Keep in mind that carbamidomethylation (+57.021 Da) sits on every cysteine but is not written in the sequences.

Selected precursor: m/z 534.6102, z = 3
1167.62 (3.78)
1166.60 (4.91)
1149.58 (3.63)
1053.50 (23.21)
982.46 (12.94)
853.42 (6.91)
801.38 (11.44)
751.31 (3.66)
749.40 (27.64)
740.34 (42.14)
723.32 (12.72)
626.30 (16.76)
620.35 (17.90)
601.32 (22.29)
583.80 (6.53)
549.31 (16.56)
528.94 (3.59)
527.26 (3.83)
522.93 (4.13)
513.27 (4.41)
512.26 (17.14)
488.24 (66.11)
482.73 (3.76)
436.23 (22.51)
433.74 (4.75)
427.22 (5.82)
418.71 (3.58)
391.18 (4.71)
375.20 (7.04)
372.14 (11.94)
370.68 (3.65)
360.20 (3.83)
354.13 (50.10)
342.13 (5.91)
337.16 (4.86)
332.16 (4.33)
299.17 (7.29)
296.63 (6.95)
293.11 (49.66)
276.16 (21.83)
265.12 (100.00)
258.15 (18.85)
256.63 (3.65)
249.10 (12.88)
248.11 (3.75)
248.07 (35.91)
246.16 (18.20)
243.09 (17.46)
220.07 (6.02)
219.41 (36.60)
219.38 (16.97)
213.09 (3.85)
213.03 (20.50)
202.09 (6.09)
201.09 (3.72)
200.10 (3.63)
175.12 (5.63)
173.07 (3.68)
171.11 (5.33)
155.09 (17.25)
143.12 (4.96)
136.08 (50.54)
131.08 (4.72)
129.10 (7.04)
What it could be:
1) HQAVLAEINNHEAR: confident, 99%
Modifications: none | Molecular formula: C67H108N24O22 | Theoretical neutral mass: 1600.8070 Da | Precursor mass error: +1.1 ppm | Explained intensity: 33% | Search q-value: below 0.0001 | Protein: Spectrin alpha chain (alpha-Spec, P13395) | Protein positions: 829-842 | Species: Drosophila melanogaster | Measured neutral mass: 1600.809 Da | Residues the ladder does not order: H1-A3
Identified fragments:
  175.12 y1
  246.16 y2
  248.11 b2-H2O
  249.10 b2-NH3
  256.63 y4++
  299.17 int(QAV)
  337.16 b3
  370.68 y6++
  375.20 y3
  418.71 y7-NH3++
  427.22 y7++
  436.23 b4
  482.73 y8-H2O++
  512.26 y4
  527.26 y9++
  528.94 p-NH3+++
  549.31 b5
  583.80 y10++
  620.35 b6
  626.30 y5
  723.32 y6-NH3
  740.34 y6
  749.40 b7
  853.42 y7
  982.46 y8
  1053.50 y9
  1149.58 y10-NH3
  1166.60 y10

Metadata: The biological source of the sample is Drosophila melanogaster. Conditions of this sample: material: flight muscle. The proteins underwent trypsin digestion. Tandem mass spectra were obtained on Q Exactive HF by means of HCD fragmentation.